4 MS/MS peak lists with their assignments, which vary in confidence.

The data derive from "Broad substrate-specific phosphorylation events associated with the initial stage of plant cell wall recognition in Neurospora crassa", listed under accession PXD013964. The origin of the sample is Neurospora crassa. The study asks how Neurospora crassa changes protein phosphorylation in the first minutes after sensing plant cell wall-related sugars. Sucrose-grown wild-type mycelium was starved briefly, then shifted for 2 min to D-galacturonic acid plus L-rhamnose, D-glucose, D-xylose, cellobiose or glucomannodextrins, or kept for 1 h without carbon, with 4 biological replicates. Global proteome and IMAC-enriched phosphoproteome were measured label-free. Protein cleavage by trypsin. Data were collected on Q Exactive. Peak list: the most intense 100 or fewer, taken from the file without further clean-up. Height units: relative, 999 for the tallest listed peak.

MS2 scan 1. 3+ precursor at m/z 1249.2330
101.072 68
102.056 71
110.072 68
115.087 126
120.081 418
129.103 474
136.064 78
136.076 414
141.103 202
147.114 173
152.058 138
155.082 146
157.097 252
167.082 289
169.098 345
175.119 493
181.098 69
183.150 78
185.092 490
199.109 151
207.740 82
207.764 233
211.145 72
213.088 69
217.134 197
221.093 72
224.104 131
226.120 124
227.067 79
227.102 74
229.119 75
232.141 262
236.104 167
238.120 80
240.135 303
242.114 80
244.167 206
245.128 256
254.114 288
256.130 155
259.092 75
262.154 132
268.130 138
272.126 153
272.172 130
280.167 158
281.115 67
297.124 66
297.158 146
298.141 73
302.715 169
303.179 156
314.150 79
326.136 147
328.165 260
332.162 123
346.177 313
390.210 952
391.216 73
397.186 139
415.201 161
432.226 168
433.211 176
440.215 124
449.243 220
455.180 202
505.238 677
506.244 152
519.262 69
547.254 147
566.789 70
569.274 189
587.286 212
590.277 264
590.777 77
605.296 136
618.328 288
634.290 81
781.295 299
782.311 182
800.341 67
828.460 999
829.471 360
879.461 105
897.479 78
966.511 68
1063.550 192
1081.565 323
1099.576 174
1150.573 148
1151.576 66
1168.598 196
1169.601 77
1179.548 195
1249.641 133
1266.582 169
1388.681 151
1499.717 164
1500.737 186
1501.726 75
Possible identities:
1. ATSPFTPTSPFSYGGYSPSSPAAGYSPSS(ph)PLLDSAGR picked at isotope +1 (good)
Ions assigned:
| m/z | ion |
|---|---|
| 175.119 | y1 +R |
| 232.141 | y2 +G |
| 303.179 | y3 +A |
| 390.210 | y4 +S |
| 505.238 | y5 +D |
| 618.328 | y6 +L |
| 828.460 | y8 +PL |
| 1179.548 | y11 +PSS(ph) |
| 590.277 | y11 2+ |
| 1266.582 | y12 +S |
| 605.296 | b6 |
| 897.479 | y9-H3PO4 |
| 449.243 | y9-H3PO4 2+ |
| 1081.565 | y11-H3PO4 |
| 1168.598 | y12-H3PO4 |
| 1388.681 | y14-H3PO4 |
| 155.082 | b2-H2O |
| 242.114 | b3-H2O |
| 587.286 | b6-H2O |
| 238.120 | int. SPA-H2O |
| 240.135 | int. PAA |
| 254.114 | int. SPS-H2O |
| 256.130 | int. SPA |
| 272.126 | int. SPS |
| 297.158 | int. PAAG |
| 314.150 | int. SPF-H2O |
| 328.165 | int. PFT-H2O |
| 332.162 | int. SPF |
| 346.177 | int. PFT |
| 433.211 | int. TSPF |
| 440.215 | int. PSSPA |
| 547.254 | int. PAAGYS |
| 120.081 | immonium F |
| 136.076 | immonium Y |
| 391.216 | y4 M+1 |
| 506.244 | y5 M+1 |
| 590.777 | y11 2+ M+1 |
| 829.471 | y8 M+1 |
| 1169.601 | y12-H3PO4 M+1 |

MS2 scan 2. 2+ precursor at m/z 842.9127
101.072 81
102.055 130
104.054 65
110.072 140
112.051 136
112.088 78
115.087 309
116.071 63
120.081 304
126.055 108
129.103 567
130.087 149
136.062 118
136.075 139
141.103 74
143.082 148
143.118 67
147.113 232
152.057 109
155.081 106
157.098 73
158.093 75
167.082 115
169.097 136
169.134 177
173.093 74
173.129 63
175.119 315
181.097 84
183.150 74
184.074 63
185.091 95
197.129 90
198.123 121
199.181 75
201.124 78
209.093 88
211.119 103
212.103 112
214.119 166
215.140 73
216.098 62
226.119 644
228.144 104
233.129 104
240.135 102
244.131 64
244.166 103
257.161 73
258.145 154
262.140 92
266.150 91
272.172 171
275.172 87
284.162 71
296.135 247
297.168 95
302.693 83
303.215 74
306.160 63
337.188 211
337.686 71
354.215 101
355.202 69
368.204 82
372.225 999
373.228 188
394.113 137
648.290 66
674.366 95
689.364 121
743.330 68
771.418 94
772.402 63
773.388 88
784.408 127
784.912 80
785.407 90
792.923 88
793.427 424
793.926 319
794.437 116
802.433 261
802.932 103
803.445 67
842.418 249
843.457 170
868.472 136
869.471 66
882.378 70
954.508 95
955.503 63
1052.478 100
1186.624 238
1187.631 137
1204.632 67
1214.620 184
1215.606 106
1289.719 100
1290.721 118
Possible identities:
1. ARS(ph)ATVSELGPYPQK picked at isotope +1 (good)
Ions assigned:
| m/z | ion |
|---|---|
| 147.113 | y1 +K |
| 275.172 | y2 +Q |
| 372.225 | y3 +P |
| 689.364 | y6 +GPY |
| 228.144 | b2 +AR |
| 882.378 | b8 |
| 1052.478 | b10 +LG |
| 129.103 | y1-H2O |
| 130.087 | y1-NH3 |
| 257.161 | y2-H2O |
| 258.145 | y2-NH3 |
| 354.215 | y3-H2O |
| 355.202 | y3-NH3 |
| 211.119 | b2-NH3 |
| 297.168 | b3-H3PO4 |
| 368.204 | b4-H3PO4 |
| 648.290 | b6-H2O |
| 954.508 | b10-H3PO4 |
| 1214.620 | b12-H3PO4 |
| 793.427 | p-H3PO4 2+ |
| 101.072 | immonium Q |
| 102.055 | immonium E |
| 112.088 | immonium R-NH3 |
| 136.075 | immonium Y |
| 373.228 | y3 M+1 |
| 793.926 | p-H3PO4 2+ M+1 |
| 955.503 | b10-H3PO4 M+1 |

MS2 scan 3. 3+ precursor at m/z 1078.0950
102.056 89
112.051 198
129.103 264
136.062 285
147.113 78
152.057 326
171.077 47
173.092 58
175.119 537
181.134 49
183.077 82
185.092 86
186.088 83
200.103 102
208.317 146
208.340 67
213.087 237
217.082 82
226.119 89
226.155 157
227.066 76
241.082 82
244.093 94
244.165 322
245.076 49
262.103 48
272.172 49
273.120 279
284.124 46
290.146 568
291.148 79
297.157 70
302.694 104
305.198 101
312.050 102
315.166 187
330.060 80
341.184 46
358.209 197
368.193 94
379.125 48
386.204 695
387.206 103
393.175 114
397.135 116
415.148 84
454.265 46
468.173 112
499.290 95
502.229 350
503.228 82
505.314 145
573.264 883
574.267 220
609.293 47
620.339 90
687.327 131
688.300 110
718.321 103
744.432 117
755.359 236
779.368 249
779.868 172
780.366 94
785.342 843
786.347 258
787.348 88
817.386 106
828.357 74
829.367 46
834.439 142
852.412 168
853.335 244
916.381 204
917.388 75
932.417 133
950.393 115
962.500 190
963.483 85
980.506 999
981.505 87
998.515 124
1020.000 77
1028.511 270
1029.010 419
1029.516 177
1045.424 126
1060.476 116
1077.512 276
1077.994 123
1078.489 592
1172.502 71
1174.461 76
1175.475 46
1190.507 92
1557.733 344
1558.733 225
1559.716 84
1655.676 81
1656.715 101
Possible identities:
1. EDSTAT(ph)GSKETTPDVGSANEEEMPDAPDDR picked at isotope +1 (speculative)
2. EDSTATGSKETT(ph)PDVGSANEEEMPDAPDDR picked at isotope +1 (speculative)
3. EDSTATGS(ph)KETTPDVGSANEEEMPDAPDDR picked at isotope +1 (speculative)
4. EDS(ph)TATGSKETTPDVGSANEEEMPDAPDDR picked at isotope +1 (speculative)
Ions assigned, assuming the first:
| m/z | ion |
|---|---|
| 175.119 | y1 +R |
| 290.146 | y2 +D |
| 502.229 | y4 +PD |
| 573.264 | y5 +A |
| 688.300 | y6 +D |
| 785.342 | y7 +P |
| 393.175 | y7 2+ |
| 916.381 | y8 +M |
| 1045.424 | y9 +E |
| 1174.461 | y10 +E |
| 245.076 | b2 +ED |
| 273.120 | y2-NH3 |
| 227.066 | b2-H2O |
| 415.148 | b4-H2O |
| 1190.507 | b12-H3PO4 |
| 102.056 | a1 |
| 217.082 | a2 |
| 284.124 | int. PDA |
| 315.166 | int. VGSA |
| 291.148 | y2 M+1 |
| 503.228 | y4 M+1 |
| 574.267 | y5 M+1 |
| 786.347 | y7 M+1 |
| 787.348 | y7 M+2 |
| 917.388 | y8 M+1 |

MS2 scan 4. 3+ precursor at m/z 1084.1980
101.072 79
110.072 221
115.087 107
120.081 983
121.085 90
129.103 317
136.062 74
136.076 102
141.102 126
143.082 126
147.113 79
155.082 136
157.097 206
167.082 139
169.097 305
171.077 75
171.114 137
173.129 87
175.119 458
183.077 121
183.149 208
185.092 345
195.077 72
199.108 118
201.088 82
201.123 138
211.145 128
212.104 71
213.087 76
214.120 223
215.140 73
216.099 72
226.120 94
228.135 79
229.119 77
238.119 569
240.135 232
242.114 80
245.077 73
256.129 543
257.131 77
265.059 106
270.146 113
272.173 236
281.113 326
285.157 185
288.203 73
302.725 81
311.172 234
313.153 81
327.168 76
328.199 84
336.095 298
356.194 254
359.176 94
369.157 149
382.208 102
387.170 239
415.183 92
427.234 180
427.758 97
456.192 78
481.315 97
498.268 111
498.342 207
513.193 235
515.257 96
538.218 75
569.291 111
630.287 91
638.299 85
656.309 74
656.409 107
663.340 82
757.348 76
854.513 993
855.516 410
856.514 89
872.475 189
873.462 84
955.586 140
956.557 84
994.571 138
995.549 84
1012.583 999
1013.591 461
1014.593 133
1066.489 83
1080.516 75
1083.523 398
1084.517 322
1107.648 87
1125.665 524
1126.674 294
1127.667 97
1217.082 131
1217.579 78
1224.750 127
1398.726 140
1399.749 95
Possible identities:
1. SPAMSSLTPAHS(ph)PGSFSNSTVIGTPTSAPILR picked at isotope +2 (tentative)
2. SPAMSSLTPAHS(ph)PGSFSN(deam)STVIGTPTSAPILR picked at isotope +1 (speculative)
3. SPAMSSLTPAHSPGSFS(ph)NSTVIGTPTSAPILR picked at isotope +2 (speculative)
4. SPAMSSLTPAHSPGSFSNS(ph)TVIGTPTSAPILR picked at isotope +2 (speculative)
Ions assigned, assuming the first:
| m/z | ion |
|---|---|
| 175.119 | y1 +R |
| 288.203 | y2 +L |
| 498.342 | y4 +PI |
| 656.409 | y6 +SA |
| 854.513 | y8 +PT |
| 427.758 | y8 2+ |
| 1012.583 | y10 +GT |
| 1125.665 | y11 +I |
| 185.092 | b2 +SP |
| 256.129 | b3 +A |
| 387.170 | b4 +M |
| 1080.516 | b11 |
| 481.315 | y4-NH3 |
| 994.571 | y10-H2O |
| 995.549 | y10-NH3 |
| 1107.648 | y11-H2O |
| 872.475 | y17-NH3 2+ |
| 167.082 | b2-H2O |
| 238.119 | b3-H2O |
| 369.157 | b4-H2O |
| 456.192 | b5-H2O |
| 656.309 | b7-H2O |
| 757.348 | b8-H2O |
| 157.097 | a2 |
| 228.135 | a3 |
| 359.176 | a4 |
| 1083.523 | p 3+ |
| 141.102 | int. PA-CO |
| 155.082 | int. PG |
| 169.097 | int. PA |
| 171.114 | int. IG |
| 173.129 | int. SL-CO |
| 183.149 | int. PI-CO |
| 199.108 | int. TP |
| 201.123 | int. SL |
| 211.145 | int. PI |
| 215.140 | int. LT |
| 242.114 | int. PGS |
| 265.059 | int. S(ph)P |
| 270.146 | int. TPA |
| 110.072 | immonium H |
| 120.081 | immonium F |
| 121.085 | immonium F M+1 |
| 257.131 | b3 M+1 |
| 855.516 | y8 M+1 |
| 856.514 | y8 M+2 |
| 1013.591 | y10 M+1 |
| 1014.593 | y10 M+2 |
| 1126.674 | y11 M+1 |